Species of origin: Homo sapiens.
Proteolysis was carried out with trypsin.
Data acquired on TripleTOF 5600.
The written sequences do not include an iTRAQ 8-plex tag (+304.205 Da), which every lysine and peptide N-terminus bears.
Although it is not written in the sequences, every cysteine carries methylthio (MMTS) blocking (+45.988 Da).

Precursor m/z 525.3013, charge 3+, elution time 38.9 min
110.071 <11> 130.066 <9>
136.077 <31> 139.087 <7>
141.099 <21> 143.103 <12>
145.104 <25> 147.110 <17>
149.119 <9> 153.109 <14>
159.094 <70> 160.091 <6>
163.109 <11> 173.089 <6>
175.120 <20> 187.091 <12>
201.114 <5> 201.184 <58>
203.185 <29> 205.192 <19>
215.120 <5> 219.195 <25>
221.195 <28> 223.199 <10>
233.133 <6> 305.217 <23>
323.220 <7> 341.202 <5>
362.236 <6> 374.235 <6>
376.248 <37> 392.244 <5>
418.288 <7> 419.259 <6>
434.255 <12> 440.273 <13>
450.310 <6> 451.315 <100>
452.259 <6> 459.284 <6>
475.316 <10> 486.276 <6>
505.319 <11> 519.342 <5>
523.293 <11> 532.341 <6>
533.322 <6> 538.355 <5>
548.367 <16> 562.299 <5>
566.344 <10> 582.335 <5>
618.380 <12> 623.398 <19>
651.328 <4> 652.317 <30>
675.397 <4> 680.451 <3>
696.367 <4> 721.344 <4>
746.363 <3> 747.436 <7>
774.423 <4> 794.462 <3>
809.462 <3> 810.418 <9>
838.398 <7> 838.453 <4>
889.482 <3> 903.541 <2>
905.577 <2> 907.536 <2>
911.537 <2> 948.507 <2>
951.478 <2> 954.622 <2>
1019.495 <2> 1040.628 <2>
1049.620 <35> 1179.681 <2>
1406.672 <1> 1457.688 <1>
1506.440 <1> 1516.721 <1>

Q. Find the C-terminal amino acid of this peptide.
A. Lysine, i.e. K.

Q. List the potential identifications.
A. AM[Oxidation]EWITAK
P(correct): 95%

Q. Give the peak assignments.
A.
451.315: y1
623.398: y3
376.248: b1
523.293: b2
652.317: b3
838.398: b4
951.478: b5
505.319: y2-NH3
459.284: b2-CH4SO
159.094: imm W

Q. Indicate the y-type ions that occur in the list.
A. y1 and y3.

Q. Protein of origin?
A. ATP-dependent 6-phosphofructokinase, platelet type (PFKP, Q01813), residues 693 to 700.